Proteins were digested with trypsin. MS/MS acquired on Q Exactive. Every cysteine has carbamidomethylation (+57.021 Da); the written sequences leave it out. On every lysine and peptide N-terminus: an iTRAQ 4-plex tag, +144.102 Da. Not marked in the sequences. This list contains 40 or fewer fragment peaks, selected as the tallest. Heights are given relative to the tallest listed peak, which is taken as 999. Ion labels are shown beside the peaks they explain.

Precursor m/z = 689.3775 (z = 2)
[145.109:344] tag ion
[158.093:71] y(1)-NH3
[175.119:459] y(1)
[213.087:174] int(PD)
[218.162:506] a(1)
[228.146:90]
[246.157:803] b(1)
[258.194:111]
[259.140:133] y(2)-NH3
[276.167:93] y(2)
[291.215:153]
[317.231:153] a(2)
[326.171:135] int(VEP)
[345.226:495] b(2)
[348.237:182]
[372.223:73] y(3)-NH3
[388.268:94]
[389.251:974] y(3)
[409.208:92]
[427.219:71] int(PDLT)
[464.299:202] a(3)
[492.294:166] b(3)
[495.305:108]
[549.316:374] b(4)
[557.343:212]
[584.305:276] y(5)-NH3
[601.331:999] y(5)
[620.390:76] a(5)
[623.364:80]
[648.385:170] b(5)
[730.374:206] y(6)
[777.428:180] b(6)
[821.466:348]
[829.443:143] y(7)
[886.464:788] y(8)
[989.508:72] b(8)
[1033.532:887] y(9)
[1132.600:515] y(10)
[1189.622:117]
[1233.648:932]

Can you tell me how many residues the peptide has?
A total of 11 residues.

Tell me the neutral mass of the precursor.
Taking the proton mass 1.00728 off the m/z and then multiplying by 2 gives 1376.740 Da.

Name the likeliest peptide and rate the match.
TVFGVEPDLTR
Certainty: 0.99